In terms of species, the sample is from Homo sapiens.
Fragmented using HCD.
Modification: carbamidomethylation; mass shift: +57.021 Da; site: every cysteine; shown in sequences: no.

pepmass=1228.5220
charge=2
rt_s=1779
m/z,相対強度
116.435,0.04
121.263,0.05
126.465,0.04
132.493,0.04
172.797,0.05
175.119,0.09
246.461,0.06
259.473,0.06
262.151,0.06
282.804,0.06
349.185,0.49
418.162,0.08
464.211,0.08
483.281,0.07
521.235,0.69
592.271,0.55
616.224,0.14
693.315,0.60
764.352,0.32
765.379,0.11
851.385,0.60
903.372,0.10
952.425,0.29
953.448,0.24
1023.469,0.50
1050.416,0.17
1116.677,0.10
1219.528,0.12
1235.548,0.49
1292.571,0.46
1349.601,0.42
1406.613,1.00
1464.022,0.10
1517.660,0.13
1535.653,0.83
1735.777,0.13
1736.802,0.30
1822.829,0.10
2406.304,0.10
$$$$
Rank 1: GDSTGSESSIEGGGPDATSATAGDSSR
How sure: almost certain, 99%
Close rivals: none
Modified residues: none | Elemental formula: C93H150N30O48 | Calculated monoisotopic mass: 2455.0219 Da | Error: +3.1 ppm | Matched intensity: 86% | Bonds covered: 19 of 26 | Protein match: Protein FAM43A (FAM43A, Q8N2R8) | Protein positions: 384-410 | Organism: Homo sapiens | Measured neutral mass: 2455.029 Da | Order not fixed by the main ion series: G1-G5, S6-E7, S9-I10, P15-D16
Fragment matches: {"y1": 175.119, "y2": 262.151, "y3": 349.185, "b5": 418.162, "y4": 464.211, "y5": 521.235, "y6": 592.271, "b7-H2O": 616.224, "y7": 693.315, "y8": 764.352, "y9": 851.385, "b10-H2O": 903.372, "y10": 952.425, "y11": 1023.469, "b11": 1050.416, "prec-H2O++": 1219.528, "y13": 1235.548, "y14": 1292.571, "y15": 1349.601, "y16": 1406.613, "y17-H2O": 1517.660, "y17": 1535.653, "y19": 1735.777, "y20": 1822.829}